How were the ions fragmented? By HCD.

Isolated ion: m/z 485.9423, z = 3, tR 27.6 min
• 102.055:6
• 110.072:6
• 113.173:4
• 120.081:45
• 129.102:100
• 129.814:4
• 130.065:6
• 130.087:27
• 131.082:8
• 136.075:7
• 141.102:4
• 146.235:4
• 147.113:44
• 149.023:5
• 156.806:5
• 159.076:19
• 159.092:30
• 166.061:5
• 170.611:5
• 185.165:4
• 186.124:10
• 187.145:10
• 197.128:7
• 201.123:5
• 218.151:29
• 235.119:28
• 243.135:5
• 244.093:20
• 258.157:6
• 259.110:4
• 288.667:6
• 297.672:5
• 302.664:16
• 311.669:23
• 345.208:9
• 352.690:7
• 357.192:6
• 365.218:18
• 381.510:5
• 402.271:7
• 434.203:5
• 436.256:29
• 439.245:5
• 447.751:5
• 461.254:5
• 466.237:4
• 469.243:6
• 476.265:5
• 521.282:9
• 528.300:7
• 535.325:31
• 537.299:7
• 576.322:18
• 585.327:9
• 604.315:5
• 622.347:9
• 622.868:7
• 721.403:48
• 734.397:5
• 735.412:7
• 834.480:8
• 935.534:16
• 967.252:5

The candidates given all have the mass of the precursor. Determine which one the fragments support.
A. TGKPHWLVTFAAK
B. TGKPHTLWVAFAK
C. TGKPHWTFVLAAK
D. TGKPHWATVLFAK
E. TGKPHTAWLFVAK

Answer: B
b and y ions matched to peaks: 8 for A, 14 for B, 7 for C, 7 for D and 8 for E.

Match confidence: near certain, 99%
Peak assignments: 147.113 y1, 218.151 y2, 365.218 y3, 436.256 y4, 535.325 y5, 721.403 y6, 834.480 y7, 935.534 y8, 585.327 y10(2+), 159.076 b2, 521.282 b5, 311.669 b6(2+), 735.412 b7, 461.254 b8(2+), 129.102 y1-18, 130.087 y1-17, 201.123 y2-17, 352.690 y6-17(2+), 576.322 y10-18(2+), 604.315 b6-18, 302.664 b6-18(2+), 537.299 b10-18(2+), 131.082 a2, 186.124 int. GK, 235.119 int. PH, 357.192 int. WVA, 734.397 int. PHTLWV, 110.072 imm. H, 120.081 imm. F, 159.092 imm. W